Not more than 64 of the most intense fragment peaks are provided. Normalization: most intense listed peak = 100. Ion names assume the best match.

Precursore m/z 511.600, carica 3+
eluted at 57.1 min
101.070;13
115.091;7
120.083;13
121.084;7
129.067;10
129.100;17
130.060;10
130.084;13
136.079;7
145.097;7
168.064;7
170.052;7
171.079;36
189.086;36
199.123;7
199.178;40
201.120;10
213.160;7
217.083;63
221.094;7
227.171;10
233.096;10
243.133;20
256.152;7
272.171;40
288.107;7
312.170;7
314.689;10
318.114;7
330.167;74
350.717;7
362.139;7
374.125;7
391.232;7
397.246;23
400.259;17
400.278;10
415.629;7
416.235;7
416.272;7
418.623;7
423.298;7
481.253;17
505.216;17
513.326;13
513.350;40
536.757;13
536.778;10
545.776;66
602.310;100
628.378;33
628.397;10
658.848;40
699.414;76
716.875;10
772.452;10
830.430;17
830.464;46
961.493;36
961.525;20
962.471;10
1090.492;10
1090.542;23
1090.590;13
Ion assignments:
y2 272.171
y3 400.259
y4 513.350
y5 628.378
y5++ 314.689
y6 699.414
y7 830.464
y8 961.493
y8++ 481.253
y9 1090.542
y9++ 545.776
y10++ 602.310
y11++ 658.848
b2 217.083
b3 330.167
y9-H2O++ 536.778
a2 189.086
internal IE 243.133
internal MAD 318.114
internal IEMM 505.216
Best hit: TDLIEMMADLKPR 0.99
Modified residues: none; Formula: C65H113N17O21S2; Observed mass: 1531.778 Da; Stretches of unproven order: T1-D2, P12-R13

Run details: The origin of the sample is Cannabis sativa. Sample details: material: hypocotyl; treatment: cadmium + silicon. Proteins were subjected to digestion with trypsin. The fragmentation method was CID, and the measurements were made on TripleTOF 6600.